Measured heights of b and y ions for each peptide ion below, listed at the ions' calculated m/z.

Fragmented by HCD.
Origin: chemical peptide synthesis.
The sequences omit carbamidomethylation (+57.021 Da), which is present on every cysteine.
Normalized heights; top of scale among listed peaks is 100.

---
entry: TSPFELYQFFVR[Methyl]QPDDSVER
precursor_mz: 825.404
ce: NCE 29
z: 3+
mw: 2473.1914
mzs: [175.119, 189.087, 433.208, 490.262, 558.276, 562.251, 605.289, 607.810, 675.335, 681.344, 754.878, 817.369, 818.908, 900.439, 945.427, 956.981, 1021.503, 1095.037, 1143.563]
intensities: [6, 14, 2, 12, 14, 2, 9, 9, 2, 15, 26, 12, 38, 100, 2, 62, 91, 52, 60]
annotation: ["y1", "b2", "b4", "y4", "y9 2+", "b5", "y5", "y10 2+", "b6", "y11 2+", "y12 2+", "y7", "y13 2+", "y14 2+", "y8", "y15 2+", "y16 2+", "y17 2+", "y18 2+"]

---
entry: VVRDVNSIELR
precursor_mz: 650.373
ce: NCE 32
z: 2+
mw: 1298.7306
mzs: [175.119, 199.144, 288.203, 355.245, 385.711, 417.246, 442.253, 470.272, 506.775, 530.330, 551.304, 569.341, 600.838, 617.362, 683.383, 731.405, 770.416, 830.473, 883.500, 945.500, 1012.542, 1125.626]
intensities: [38, 9, 95, 10, 2, 4, 1, 12, 2, 2, 9, 3, 4, 8, 7, 16, 15, 23, 16, 32, 100, 14]
annotation: ["y1", "b2", "y2", "b3", "b7 2+", "y3", "b8 2+", "b4", "b9 2+", "y4", "y9 2+", "b5", "y10 2+", "y5", "b6", "y6", "b7", "y7", "b8", "y8", "b9", "b10"]

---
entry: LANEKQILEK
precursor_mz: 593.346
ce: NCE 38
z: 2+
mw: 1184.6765
mzs: [147.113, 185.128, 276.155, 299.171, 379.742, 389.239, 428.214, 444.263, 501.285, 502.324, 536.803, 556.309, 630.382, 684.367, 758.477, 797.452, 887.520, 910.536, 1001.563, 1072.600]
intensities: [100, 67, 60, 31, 6, 54, 12, 11, 30, 50, 49, 17, 50, 88, 68, 39, 42, 6, 32, 20]
annotation: ["y1", "b2", "y2", "b3", "y6 2+", "y3", "b4", "y7 2+", "y8 2+", "y4", "y9 2+", "b5", "y5", "b6", "y6", "b7", "y7", "b8", "y8", "y9"]

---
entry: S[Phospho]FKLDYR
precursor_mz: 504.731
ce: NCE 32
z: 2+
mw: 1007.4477
mzs: [175.119, 338.182, 347.698, 421.232, 453.209, 566.293, 694.388, 841.457]
intensities: [6, 57, 12, 5, 27, 100, 15, 2]
annotation: ["y1", "y2", "y5 2+", "y6 2+", "y3", "y4", "y5", "y6"]

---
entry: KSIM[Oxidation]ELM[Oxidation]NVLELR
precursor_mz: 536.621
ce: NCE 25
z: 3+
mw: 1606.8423
mzs: [175.119, 265.668, 288.203, 303.152, 315.203, 329.218, 359.694, 372.224, 417.246, 433.212, 445.742, 476.254, 490.233, 502.284, 530.330, 539.767, 605.296, 629.398, 718.380, 743.441, 865.416, 890.476, 979.459, 1078.527]
intensities: [3, 4, 8, 1, 1, 2, 5, 1, 19, 16, 3, 5, 21, 2, 100, 23, 9, 6, 11, 12, 7, 2, 11, 2]
annotation: ["y1", "y4 2+", "y2", "b5 2+", "y5 2+", "b3", "b6 2+", "y6 2+", "y3", "b7 2+", "y7 2+", "b4", "b8 2+", "y8 2+", "y4", "b9 2+", "b5", "y5", "b6", "y6", "b7", "y7", "b8", "b9"]

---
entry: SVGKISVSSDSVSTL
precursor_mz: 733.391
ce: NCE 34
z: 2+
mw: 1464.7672
mzs: [132.102, 187.108, 233.150, 244.129, 320.182, 372.224, 423.240, 480.753, 485.308, 524.269, 572.340, 617.320, 671.409, 758.441, 795.373, 845.473, 960.500, 1047.532, 1146.600, 1233.632, 1279.674]
intensities: [27, 72, 100, 5, 20, 22, 3, 11, 78, 17, 44, 3, 46, 20, 2, 10, 42, 44, 12, 5, 5]
annotation: ["y1", "b2", "y2", "b3", "y3", "b4", "b9 2+", "b10 2+", "b5", "b11 2+", "b6", "b13 2+", "b7", "b8", "y8", "b9", "b10", "b11", "b12", "b13", "y13"]

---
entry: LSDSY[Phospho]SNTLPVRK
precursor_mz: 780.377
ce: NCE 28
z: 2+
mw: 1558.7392
mzs: [147.113, 201.123, 303.214, 316.150, 403.182, 499.335, 579.289, 612.419, 622.805, 646.212, 680.319, 713.467, 723.835, 827.510, 847.287, 914.542, 948.335, 1061.419, 1157.571, 1244.604, 1359.630]
intensities: [1, 10, 5, 4, 2, 100, 2, 17, 23, 3, 29, 7, 32, 7, 2, 22, 7, 8, 10, 7, 9]
annotation: ["y1", "b2", "y2", "b3", "b4", "y4", "y9 2+", "y5", "y10 2+", "b5", "y11 2+", "y6", "y12 2+", "y7", "b7", "y8", "b8", "b9", "y9", "y10", "y11"]